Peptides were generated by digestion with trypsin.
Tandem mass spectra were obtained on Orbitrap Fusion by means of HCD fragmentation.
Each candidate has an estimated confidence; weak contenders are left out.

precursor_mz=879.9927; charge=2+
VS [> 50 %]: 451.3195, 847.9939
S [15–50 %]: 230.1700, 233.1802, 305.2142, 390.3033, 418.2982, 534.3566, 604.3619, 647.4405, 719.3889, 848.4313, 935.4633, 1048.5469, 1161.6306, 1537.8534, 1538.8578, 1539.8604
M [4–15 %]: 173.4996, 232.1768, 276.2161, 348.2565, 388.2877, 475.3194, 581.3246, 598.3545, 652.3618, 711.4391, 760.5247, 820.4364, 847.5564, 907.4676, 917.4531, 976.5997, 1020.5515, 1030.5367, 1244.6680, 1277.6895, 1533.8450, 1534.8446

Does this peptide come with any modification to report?
Yes, the peptide bears a TMTpro tag on the N-terminus, oxidation on M9 and a TMTpro tag on K10.

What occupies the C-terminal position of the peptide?
K, lysine.

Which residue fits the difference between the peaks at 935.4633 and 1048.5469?
Difference 113.0836, in line with leucine or isoleucine (L/I) (residue mass 113.0841).

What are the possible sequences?
1. [TMTpro]-LGEDESLLM[Oxidation]K[TMTpro] 99%

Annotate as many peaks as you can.
305.2142	tag ion
390.3033	a1
418.2982	b1
451.3195	y1
475.3194	b2
534.3566	y2-CH4SO
581.3246	y2-NH3
598.3545	y2
604.3619	b3
647.4405	y3-CH4SO
711.4391	y3
719.3889	b4
760.5247	y4-CH4SO
820.4364	a5
847.5564	y5-CH4SO
847.9939	parent-CH4SO 2+
848.4313	b5
907.4676	a6
917.4531	b6-H2O
935.4633	b6
976.5997	y6-CH4SO
1020.5515	a7
1030.5367	b7-H2O
1048.5469	b7
1161.6306	b8
1244.6680	b9-CH4SO
1277.6895	y9-CH4SO

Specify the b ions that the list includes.
b1, b2, b3, b4, b5, b6, b7 and b8.